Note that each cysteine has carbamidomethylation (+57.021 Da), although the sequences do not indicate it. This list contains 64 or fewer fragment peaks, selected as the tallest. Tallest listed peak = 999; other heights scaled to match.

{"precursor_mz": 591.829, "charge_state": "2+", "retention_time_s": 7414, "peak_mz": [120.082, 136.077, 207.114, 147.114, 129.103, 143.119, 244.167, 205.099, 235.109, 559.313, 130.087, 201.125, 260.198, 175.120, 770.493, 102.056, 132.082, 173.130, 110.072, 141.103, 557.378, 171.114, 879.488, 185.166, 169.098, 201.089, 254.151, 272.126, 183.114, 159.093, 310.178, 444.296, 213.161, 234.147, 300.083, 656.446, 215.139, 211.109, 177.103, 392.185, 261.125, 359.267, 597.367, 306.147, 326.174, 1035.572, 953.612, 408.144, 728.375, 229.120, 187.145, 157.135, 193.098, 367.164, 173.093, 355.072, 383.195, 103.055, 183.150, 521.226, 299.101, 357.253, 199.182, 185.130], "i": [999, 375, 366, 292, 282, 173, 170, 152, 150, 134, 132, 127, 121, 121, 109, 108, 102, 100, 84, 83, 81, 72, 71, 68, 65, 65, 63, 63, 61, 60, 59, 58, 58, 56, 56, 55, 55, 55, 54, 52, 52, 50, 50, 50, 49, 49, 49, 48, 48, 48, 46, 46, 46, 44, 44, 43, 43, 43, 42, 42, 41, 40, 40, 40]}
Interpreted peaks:
102.056: immonium E
120.082: immonium F
129.103: y1-H2O
130.087: y1-NH3
136.077: immonium Y
147.114: y1
177.103: a2
205.099: b2
260.198: y2
359.267: y3
392.185: internal DYL
408.144: internal EDY
521.226: internal EDYL
879.488: y7
1035.572: y9
Assignment: FGVEDYLVIK - very high, 99%
Chemical formula: C57H87N11O16
Intensity explained: 44%
Source protein: Succinate-semialdehyde dehydrogenase (UGA2, Q59T88)
Residues: 491-500
Precursor neutral mass: 1181.643 Da
Residues the ladder does not order: E4-L7

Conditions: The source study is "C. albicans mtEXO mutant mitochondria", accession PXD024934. Species sampled: Candida albicans. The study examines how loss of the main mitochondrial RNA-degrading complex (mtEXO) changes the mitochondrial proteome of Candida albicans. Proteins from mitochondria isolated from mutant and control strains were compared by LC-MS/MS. Sample conditions: material: isolated mitochondria; extract: FASP trypsin digest. The protease here was trypsin. Peptides were fragmented with HCD and the spectra were recorded on LTQ Orbitrap Elite.